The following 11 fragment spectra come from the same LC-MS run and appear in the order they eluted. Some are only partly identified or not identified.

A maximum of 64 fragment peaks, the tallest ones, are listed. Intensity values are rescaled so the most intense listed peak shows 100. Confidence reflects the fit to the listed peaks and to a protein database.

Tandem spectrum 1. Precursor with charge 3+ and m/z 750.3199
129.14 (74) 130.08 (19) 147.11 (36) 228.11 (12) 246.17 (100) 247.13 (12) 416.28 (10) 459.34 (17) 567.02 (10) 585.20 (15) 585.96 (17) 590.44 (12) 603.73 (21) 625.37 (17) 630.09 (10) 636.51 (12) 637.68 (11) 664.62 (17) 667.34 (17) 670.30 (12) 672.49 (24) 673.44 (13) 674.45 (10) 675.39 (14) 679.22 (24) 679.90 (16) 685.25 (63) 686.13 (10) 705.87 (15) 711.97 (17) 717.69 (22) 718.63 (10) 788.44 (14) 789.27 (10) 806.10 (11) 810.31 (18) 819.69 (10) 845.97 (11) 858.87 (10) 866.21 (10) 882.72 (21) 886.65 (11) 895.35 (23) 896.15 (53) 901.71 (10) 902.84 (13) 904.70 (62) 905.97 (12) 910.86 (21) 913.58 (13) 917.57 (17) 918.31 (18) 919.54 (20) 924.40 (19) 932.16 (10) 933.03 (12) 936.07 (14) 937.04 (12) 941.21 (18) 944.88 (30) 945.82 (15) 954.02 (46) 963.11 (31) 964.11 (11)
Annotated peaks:
- y1, 147.11
- y2, 246.17
- y6, 675.39
- y9^2+, 459.34
- y11^2+, 585.20
- b4, 416.28
- b15^2+, 866.21
- b16^2+, 901.71
- b17^2+, 944.88
- y1-H2O, 129.14
- b17-H3PO4^2+, 896.15
- y9 or y16^2+, 917.57
- precursor-H3PO4^3+, 717.69
Candidates:
* KSSIS[Phospho]NT[Phospho]SDHDGANRASDVK	unlikely, 20%
* KS[Phospho]SIS[Phospho]NTSDHDGANRASDVK	unlikely, 15%
* KS[Phospho]S[Phospho]ISNTSDHDGANRASDVK	unlikely, 15%
* KSSIS[Phospho]NTS[Phospho]DHDGANRASDVK	unlikely, 10%
The site of the modification is ambiguous.
Precursor neutral mass: 2247.938 Da

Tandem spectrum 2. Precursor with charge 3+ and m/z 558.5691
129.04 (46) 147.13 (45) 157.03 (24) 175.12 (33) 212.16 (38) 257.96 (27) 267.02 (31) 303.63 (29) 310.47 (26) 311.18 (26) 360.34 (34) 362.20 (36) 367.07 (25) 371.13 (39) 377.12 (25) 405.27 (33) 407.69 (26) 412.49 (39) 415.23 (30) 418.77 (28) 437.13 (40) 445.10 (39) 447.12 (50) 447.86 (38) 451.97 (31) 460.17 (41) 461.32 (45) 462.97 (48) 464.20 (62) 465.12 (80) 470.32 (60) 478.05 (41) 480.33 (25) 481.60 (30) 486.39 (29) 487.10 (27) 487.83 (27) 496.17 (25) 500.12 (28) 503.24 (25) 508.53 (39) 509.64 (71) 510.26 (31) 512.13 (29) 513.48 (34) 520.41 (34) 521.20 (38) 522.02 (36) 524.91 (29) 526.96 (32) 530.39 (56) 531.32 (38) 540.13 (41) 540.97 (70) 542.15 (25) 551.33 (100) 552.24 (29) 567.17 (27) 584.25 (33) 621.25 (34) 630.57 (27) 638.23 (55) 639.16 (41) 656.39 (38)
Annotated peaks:
- y3, 377.12
- y4, 464.20
- y5, 551.33
- y8^2+, 460.17
- b5, 512.13
- b7, 656.39
- b11-H3PO4^2+, 513.48
- a2, 147.13
- b2-H2O or y1-H2O, 157.03
- y1 or b2, 175.12
- y6 or y12^2+, 638.23
- y5 iso1, 552.24
Candidates:
* SSSHIGSVS[Phospho]NSSSSDR	likely, 80%
* SSSHIGSVSNS[Phospho]SSSDR	unlikely, 5%
The site of the modification is ambiguous.
Precursor neutral mass: 1672.685 Da

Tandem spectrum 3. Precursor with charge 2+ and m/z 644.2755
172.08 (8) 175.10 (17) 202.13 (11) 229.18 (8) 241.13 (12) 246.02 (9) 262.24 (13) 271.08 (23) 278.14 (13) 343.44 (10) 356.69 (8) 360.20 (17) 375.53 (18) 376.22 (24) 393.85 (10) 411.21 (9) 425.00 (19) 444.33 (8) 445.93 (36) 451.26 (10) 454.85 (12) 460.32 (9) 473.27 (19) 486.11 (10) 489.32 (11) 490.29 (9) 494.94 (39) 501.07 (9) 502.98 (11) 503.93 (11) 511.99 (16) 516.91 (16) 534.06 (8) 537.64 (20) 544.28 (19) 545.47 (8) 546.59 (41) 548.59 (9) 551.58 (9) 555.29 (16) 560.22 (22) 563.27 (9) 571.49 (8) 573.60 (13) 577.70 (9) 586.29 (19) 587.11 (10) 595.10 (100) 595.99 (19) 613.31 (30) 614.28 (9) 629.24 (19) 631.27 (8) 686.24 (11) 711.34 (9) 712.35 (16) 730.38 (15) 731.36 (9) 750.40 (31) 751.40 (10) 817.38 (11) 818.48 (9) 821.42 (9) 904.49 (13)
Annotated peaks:
- y1, 175.10
- y2, 262.24
- y3, 376.22
- y4, 489.32
- y5, 560.22
- b3, 172.08
- b6, 460.32
- y6-H3PO4, 629.24
- y7-H3PO4, 730.38
- y8-H3PO4, 817.38
- y9-H3PO4, 904.49
- b7-NH3, 544.28
- precursor-H3PO4^2+, 595.10
- b7-NH3 iso1, 545.47
- y7-H3PO4 iso1, 731.36
Candidates:
* GGGNSSTS[Phospho]ALNSR	likely, 70%
* GGGNSST[Phospho]SALNSR	unlikely, 20%
* GGGNSS[Phospho]TSALNSR	unlikely, 5%
The site of the modification is ambiguous.
Precursor neutral mass: 1286.536 Da

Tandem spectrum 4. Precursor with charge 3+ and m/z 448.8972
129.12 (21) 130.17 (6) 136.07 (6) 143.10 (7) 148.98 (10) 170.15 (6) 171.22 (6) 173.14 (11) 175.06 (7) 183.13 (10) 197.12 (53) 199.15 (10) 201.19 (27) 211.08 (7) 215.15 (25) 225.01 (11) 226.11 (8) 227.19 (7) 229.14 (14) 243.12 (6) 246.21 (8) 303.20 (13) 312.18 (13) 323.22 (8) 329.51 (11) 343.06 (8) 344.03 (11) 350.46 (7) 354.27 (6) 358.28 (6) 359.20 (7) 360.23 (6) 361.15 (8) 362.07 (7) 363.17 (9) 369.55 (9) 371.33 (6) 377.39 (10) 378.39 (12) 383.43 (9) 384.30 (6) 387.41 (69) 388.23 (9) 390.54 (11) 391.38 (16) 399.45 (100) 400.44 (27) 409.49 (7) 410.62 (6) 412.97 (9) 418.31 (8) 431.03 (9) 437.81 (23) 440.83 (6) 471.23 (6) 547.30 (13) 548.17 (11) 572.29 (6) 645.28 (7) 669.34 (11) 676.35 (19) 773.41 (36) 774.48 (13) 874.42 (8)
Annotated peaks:
- y2, 303.20
- y3, 418.31
- y4, 547.30
- y5, 676.35
- y6, 773.41
- y6^2+, 387.41
- y7, 874.42
- y7^2+, 437.81
- b2, 243.12
- b4, 471.23
- b5, 572.29
- b6, 669.34
- b7^2+, 399.45
- y1-H2O, 129.12
- y6-H2O^2+, 378.39
- b3-H2O, 354.27
- a2, 215.15
- y6 iso1, 774.48
Candidates:
* EIEVTPEEDRK	confident, 99%
Mods: none; Chemical formula: C56H93N15O23; Theoretical neutral mass: 1343.6569 Da; Explained intensity: 46%; Precursor neutral mass: 1343.670 Da; Residues whose order the peaks leave open: E1-I2, E3-V4, R10-K11

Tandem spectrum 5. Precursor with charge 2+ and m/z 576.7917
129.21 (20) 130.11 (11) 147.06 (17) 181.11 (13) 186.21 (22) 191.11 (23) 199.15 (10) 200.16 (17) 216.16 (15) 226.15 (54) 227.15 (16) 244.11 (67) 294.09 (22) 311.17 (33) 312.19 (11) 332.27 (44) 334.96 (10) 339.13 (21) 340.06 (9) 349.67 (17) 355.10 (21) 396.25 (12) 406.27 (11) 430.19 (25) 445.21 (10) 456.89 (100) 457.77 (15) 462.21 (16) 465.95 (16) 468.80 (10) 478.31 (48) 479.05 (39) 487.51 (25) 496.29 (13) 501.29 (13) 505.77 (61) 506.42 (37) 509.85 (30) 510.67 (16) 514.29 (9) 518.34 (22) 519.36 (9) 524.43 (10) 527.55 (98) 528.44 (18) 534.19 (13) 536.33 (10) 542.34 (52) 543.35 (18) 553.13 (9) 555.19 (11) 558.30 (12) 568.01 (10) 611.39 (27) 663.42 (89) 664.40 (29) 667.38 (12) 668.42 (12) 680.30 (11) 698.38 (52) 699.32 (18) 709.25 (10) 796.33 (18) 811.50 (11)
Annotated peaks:
- y1, 147.06
- y3, 332.27
- y4, 445.21
- y5, 542.34
- y6, 709.25
- y7, 796.33
- b2, 244.11
- y7-H3PO4, 698.38
- y8-H3PO4, 811.50
- b2-H2O, 226.15
- b3-H2O, 339.13
- a2, 216.16
- y6-H3PO4 or b5, 611.39
- precursor-H3PO4^2+, 527.55
- precursor-H2O^2+, 568.01
- y5 iso1, 543.35
- y7-H3PO4 iso1, 699.32
Candidates:
* ENISS[Phospho]PLGKK	confident, 98%
Mods: phosphorylation on S5; Chemical formula: C46H82N13O19P; Theoretical neutral mass: 1151.5588 Da; Explained intensity: 35%; Precursor neutral mass: 1151.569 Da; Residues whose order the peaks leave open: E1-N2, G8-K9

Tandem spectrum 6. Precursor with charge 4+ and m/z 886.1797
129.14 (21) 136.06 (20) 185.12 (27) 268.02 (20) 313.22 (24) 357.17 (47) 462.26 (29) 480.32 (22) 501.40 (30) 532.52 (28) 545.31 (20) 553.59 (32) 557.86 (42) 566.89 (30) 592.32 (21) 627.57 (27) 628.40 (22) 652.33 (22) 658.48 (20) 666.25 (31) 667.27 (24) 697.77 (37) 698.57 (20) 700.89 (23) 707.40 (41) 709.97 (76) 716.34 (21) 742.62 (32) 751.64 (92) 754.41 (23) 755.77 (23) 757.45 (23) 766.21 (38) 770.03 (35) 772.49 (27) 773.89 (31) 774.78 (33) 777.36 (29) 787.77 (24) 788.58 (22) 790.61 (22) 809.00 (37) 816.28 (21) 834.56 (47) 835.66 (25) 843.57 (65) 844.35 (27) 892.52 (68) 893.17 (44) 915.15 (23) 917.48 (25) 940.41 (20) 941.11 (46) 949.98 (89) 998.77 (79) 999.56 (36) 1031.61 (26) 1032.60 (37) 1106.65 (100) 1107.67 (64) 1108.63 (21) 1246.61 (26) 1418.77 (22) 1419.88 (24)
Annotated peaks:
- y9, 1106.65
- y12, 1418.77
- y12^2+, 709.97
- y15^2+, 892.52
- y16^2+, 949.98
- y17^2+, 998.77
- y17^3+, 666.25
- y20^3+, 766.21
- b3, 357.17
- b8, 816.28
- b9, 917.48
- b10, 1031.61
- b11^2+, 566.89
- b12, 1246.61
- b15^2+, 773.89
- y13-H3PO4^2+, 751.64
- a1, 129.14
- y9 iso1, 1107.67
Candidates:
* RSLPSSSTTNTNSNVPDPST[Phospho]PSKPNLEVNHQR	likely, 80%
* RSLPSSSTTNTNSNVPDPS[Phospho]TPSKPNLEVNHQR	unlikely, 10%
The site of the modification is ambiguous.
Precursor neutral mass: 3540.690 Da

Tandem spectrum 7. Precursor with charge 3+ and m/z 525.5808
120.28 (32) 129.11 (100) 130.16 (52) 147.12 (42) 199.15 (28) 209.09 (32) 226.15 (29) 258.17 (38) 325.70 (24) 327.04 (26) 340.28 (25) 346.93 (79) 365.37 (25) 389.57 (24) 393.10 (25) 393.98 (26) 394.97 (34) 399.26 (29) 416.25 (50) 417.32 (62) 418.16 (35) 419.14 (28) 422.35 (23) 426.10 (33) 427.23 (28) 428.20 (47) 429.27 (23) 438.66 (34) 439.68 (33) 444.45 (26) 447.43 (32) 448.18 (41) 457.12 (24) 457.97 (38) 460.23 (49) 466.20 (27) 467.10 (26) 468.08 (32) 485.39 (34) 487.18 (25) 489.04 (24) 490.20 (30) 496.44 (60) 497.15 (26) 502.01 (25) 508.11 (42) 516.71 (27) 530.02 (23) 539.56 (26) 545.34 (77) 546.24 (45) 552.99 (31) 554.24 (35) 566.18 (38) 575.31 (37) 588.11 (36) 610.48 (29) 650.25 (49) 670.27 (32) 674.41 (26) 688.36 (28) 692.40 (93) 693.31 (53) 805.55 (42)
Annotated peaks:
- y1, 147.12
- y4, 485.39
- b6^2+, 393.98
- y5-H3PO4, 554.24
- y10-H2O^2+, 610.48
- b4-H3PO4, 428.20
- b6-H3PO4, 688.36
- a1 or y1-H2O, 129.11
- b3-H3PO4 or y5^2+, 327.04
- imm. F, 120.28
Candidates:
* RT[Phospho]STFLHS[Phospho]PIQK	likely, 75%
* RTST[Phospho]FLHS[Phospho]PIQK	unlikely, 15%
The site of the modification is ambiguous.
Precursor neutral mass: 1573.721 Da

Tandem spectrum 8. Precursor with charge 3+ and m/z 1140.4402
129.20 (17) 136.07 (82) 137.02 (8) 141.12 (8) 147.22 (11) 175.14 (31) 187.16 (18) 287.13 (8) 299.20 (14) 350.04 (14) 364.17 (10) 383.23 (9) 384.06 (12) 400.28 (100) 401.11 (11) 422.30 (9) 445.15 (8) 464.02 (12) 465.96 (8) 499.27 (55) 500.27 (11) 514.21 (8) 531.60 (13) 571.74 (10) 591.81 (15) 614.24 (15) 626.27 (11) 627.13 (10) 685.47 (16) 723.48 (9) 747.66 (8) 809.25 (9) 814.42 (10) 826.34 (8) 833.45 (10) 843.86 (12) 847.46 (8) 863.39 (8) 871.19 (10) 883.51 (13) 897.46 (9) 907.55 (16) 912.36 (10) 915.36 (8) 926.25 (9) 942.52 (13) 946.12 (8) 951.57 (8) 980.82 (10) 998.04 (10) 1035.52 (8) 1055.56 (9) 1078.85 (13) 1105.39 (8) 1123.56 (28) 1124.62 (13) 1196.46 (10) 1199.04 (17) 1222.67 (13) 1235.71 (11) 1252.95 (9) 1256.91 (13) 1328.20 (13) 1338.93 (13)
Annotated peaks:
- y1, 175.14
- y3, 400.28
- y4, 499.27
- y5, 614.24
- y6, 685.47
- y7, 814.42
- y8, 942.52
- b2, 187.16
- b3, 350.04
- y3-NH3, 383.23
- b10-NH3, 1196.46
- imm. Y, 136.07
- y3 iso1, 401.11
- y4 iso1, 500.27
Candidates:
* GEYYNQDNNDGLEEDES[Phospho]ES[Phospho]EQEADVPKR	likely, 70%
* GEYY[Phospho]NQDNNDGLEEDESES[Phospho]EQEADVPKR	unlikely, 5%
* GEYY[Phospho]NQDNNDGLEEDES[Phospho]ESEQEADVPKR	unlikely, 5%
The site of the modification is ambiguous.
Precursor neutral mass: 3418.299 Da

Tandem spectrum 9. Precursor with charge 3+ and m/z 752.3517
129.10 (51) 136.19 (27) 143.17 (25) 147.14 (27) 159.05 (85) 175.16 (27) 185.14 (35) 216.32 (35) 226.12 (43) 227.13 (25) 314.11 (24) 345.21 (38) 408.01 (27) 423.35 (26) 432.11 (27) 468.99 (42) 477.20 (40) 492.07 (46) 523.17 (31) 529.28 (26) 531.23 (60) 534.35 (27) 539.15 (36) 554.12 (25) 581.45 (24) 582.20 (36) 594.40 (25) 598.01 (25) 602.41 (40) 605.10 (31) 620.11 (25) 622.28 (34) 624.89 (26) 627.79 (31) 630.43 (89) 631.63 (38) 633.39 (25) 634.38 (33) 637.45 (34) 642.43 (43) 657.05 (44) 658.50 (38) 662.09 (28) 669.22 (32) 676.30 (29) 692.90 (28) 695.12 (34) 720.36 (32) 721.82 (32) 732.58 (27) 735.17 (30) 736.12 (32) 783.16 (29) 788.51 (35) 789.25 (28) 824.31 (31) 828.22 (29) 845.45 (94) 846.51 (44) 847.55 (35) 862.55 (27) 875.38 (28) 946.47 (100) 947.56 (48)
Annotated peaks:
- y1, 175.16
- y3, 345.21
- y5, 531.23
- y6, 630.43
- y8, 788.51
- y10, 946.47
- y13^2+, 622.28
- b3-H2O, 314.11
- a5, 529.28
- y9^2+ or b8^2+, 423.35
- b13-H3PO4^2+ or y14-H3PO4^2+, 657.05
- y9 or b8, 845.45
- y10 iso1, 947.56
Candidates:
* ETTPQSSNS[Phospho]PSITGSAVADVAR	possible, 40%
* ETT[Phospho]PQSSNSPSITGSAVADVAR	unlikely, 25%
* ET[Phospho]TPQSSNSPSITGSAVADVAR	unlikely, 10%
* ETTPQSS[Phospho]NSPSITGSAVADVAR	unlikely, 5%
The site of the modification is ambiguous.
Precursor neutral mass: 2254.033 Da

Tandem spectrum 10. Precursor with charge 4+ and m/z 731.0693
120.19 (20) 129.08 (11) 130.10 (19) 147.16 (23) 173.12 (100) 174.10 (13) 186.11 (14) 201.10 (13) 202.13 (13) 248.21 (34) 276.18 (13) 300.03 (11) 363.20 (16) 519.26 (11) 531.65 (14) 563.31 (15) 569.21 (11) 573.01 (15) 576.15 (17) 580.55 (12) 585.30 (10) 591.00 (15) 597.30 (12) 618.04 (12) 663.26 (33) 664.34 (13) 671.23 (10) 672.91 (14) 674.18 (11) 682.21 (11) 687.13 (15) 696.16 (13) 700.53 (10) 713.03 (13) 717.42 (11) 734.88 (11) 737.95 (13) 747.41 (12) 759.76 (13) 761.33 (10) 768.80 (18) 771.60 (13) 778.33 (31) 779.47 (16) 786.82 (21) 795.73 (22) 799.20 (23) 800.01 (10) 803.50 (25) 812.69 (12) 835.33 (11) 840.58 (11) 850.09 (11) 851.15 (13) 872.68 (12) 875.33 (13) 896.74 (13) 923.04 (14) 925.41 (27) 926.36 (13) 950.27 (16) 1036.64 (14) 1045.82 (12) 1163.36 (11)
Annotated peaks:
- y1, 147.16
- y2, 248.21
- y3, 363.20
- y5, 576.15
- y6, 663.26
- y7, 778.33
- y8, 925.41
- y18^2+, 1045.82
- b2, 201.10
- b14^2+, 795.73
- y1-H2O, 129.08
- y1-NH3, 130.10
- y7-NH3, 761.33
- b6-H3PO4, 597.30
- b15-H3PO4^2+, 812.69
- a2, 173.12
- imm. F, 120.19
- y6 iso1, 664.34
- y7 iso1, 779.47
- y8 iso1, 926.36
Candidates:
* SLTES[Phospho]PHGDDRDISMFQFDSNVDTK	likely, 75%
* SLTESPHGDDRDIS[Phospho]MFQFDSNVDTK	unlikely, 10%
* SLT[Phospho]ESPHGDDRDISMFQFDSNVDTK	unlikely, 10%
The site of the modification is ambiguous.
Precursor neutral mass: 2920.248 Da

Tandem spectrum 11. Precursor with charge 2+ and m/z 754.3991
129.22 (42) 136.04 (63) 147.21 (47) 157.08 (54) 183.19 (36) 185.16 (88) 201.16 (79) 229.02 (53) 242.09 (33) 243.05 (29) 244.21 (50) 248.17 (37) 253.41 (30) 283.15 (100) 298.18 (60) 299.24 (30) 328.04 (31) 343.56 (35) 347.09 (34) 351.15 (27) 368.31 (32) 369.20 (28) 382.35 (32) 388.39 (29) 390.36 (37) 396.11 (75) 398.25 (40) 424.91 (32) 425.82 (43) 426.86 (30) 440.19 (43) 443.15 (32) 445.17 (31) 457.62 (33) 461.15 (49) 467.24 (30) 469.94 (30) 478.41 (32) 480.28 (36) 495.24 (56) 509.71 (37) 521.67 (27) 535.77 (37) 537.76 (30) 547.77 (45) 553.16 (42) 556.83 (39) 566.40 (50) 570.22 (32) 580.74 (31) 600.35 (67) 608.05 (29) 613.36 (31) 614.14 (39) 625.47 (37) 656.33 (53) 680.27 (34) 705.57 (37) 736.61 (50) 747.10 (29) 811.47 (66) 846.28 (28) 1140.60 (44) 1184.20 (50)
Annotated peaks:
- y1, 147.21
- y2, 248.17
- y4, 390.36
- y5, 461.15
- b2, 185.16
- b3, 298.18
- b7-H3PO4, 680.27
- a2, 157.08
- precursor-H3PO4^2+, 705.57
Candidates:
* ALLSPT[Phospho]DLGVAAATK	possible, 55%
* ALLS[Phospho]PTDLGVAAATK	possible, 45%
The site of the modification is ambiguous.
Precursor neutral mass: 1506.784 Da

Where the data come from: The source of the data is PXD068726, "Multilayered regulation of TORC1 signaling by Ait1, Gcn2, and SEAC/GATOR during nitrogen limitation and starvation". Material from Saccharomyces cerevisiae was analysed. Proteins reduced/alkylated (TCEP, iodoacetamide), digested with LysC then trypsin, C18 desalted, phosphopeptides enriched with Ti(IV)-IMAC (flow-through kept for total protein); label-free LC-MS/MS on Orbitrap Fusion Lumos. The sample was digested using trypsin. These spectra were measured on Orbitrap Fusion Lumos. Low-resolution MS/MS; allow 0.5 m/z on fragment masses.